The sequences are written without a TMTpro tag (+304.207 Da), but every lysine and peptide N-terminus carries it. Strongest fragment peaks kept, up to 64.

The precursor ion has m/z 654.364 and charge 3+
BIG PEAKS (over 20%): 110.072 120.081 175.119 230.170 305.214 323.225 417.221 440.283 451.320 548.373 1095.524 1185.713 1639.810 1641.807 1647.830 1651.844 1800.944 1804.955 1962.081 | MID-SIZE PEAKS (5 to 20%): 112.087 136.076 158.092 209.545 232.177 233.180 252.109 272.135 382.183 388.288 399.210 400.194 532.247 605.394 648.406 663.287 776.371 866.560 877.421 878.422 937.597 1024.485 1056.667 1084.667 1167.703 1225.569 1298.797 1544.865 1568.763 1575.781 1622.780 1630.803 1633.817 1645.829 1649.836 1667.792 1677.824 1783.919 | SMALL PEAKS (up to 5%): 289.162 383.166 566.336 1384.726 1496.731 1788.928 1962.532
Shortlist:
* KEAFTIMDQNR | very strong
Modifications: only the fixed ones; Formula: C73[13C]14H143N19[15N]4O25S; Matched intensity: 37%; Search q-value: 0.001; Termini: one end was not made by the enzyme
Annotation: 112.087 (Imm-R-NH3), 120.081 (Imm-F), 158.092 (y1-NH3), 175.119 (y1), 272.135 (y2-NH3), 289.162 (y2), 305.214 (intact tag), 399.210 (y3-H2O), 400.194 (y3-NH3), 417.221 (y3), 532.247 (y4), 663.287 (y5), 776.371 (y6), 866.560 (b2), 877.421 (y7), 878.422 (y7 isotope), 937.597 (b3), 1024.485 (y8), 1056.667 (a4), 1084.667 (b4), 1095.524 (y9), 1167.703 (b5-H2O), 1185.713 (b5), 1298.797 (b6), 1544.865 (b8)

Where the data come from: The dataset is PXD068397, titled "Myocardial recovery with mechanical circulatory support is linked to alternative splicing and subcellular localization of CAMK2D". Organism: Homo sapiens. Proteins were subjected to digestion with trypsin. Note that the instrument was Q Exactive HF-X. These are deconvoluted peaks, so an ion of higher charge, the precursor included, can appear at its 1+ m/z.